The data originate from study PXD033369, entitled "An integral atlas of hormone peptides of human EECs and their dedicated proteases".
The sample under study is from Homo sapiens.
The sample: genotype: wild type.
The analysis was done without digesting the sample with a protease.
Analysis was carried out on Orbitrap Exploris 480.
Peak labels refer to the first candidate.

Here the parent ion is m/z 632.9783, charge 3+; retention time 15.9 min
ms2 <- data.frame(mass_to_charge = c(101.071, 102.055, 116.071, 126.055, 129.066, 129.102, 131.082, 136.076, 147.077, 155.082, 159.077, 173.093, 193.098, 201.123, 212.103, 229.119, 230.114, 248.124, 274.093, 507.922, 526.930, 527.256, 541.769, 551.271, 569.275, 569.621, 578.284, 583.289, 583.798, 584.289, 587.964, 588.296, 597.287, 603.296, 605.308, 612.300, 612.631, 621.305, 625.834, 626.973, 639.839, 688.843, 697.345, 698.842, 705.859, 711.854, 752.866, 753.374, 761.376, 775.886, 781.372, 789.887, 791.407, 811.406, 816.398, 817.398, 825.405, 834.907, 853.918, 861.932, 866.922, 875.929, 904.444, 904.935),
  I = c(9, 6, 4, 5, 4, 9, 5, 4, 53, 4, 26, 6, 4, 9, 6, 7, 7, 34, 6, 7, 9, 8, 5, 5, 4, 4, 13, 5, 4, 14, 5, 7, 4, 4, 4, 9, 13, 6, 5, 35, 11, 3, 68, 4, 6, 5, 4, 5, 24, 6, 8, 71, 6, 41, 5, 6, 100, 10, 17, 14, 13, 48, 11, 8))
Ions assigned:
147.077 → y2
248.124 → y3
834.907 → y16^2
229.119 → b2
541.769 → b9^2
639.839 → b11^2
697.345 → b12^2
761.376 → b13^2
789.887 → b14^2
825.405 → b15^2
875.929 → b16^2
904.444 → b17^2
129.066 → y2-H2O
230.114 → y3-H2O
752.866 → b13-NH3^2
781.372 → b14-NH3^2
816.398 → b15-H2O^2
866.922 → b16-H2O^2
201.123 → a2
626.973 → prec-H2O^3
131.082 → int(TG-CO)
155.082 → int(AT-H2O)
159.077 → int(TG)
173.093 → int(AT)
101.071 → immonium Q
102.055 → immonium E
753.374 → b13-NH3^2 iso1
Possible identities: {"VEPDRRNQSPVDQGATGA": 0.99}
Elemental formula: C76H125N27O30; Monoisotopic mass: 1895.9086 Da; Bond coverage: 9 of 17; Precursor neutral mass: 1895.913 Da; Order not shown by the fragments: V1-E2, P3-S9, P10-V11